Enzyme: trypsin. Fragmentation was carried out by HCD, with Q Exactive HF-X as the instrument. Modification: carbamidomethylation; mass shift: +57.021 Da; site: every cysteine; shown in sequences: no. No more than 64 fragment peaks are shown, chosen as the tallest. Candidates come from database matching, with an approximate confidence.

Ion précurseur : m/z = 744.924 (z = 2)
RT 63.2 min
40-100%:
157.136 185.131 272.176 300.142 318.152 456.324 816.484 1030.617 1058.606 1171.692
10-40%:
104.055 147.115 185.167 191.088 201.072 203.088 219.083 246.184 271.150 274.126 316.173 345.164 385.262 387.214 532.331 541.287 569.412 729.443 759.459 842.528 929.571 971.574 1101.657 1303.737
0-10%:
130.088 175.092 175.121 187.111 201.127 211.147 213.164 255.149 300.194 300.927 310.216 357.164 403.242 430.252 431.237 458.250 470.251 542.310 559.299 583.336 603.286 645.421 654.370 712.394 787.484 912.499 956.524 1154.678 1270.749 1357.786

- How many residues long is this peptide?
  Its length is 13 residues.

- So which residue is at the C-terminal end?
  K (lysine).

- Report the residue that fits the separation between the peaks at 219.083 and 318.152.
  Measured gap 99.069 versus residue mass 99.068: a match to valine (V).

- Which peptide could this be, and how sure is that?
  MSVLSELCLPLVK [confident, 99%]

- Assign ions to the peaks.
  y9 at 1058.606; b3-H2O at 300.142; y4 at 456.324; b3 at 318.152; y10 at 1171.692; b2 at 219.083; M immonium at 104.055; y7 at 842.528; y6 at 729.443; b2-H2O at 201.072; y8 at 971.574; y1 at 147.115; int LC at 274.126; y5 at 569.412; a2 at 191.088; int VL-CO at 185.167; y2 at 246.184; a4 at 403.242; int SVL at 300.194; int LS at 201.127; int LP at 211.147; int VL at 213.164; y1-NH3 at 130.088; int SV at 187.111; b4 at 431.237; int PLV at 310.216; y12 at 1357.786
Apparently also in the isolation window: AIMAATLGNLFIPR/2 at m/z 744.43, with y1 at 175.121; b2 at 185.131; y2 at 272.176; b3 at 316.173; y3 at 385.262; b4 at 387.214; b5 at 458.250; y4 at 532.331; b6 at 559.299; y5 at 645.421; y6 at 759.459; y7 at 816.484; y8 at 929.571; y9 at 1030.617; y10 at 1101.657; y12 at 1303.737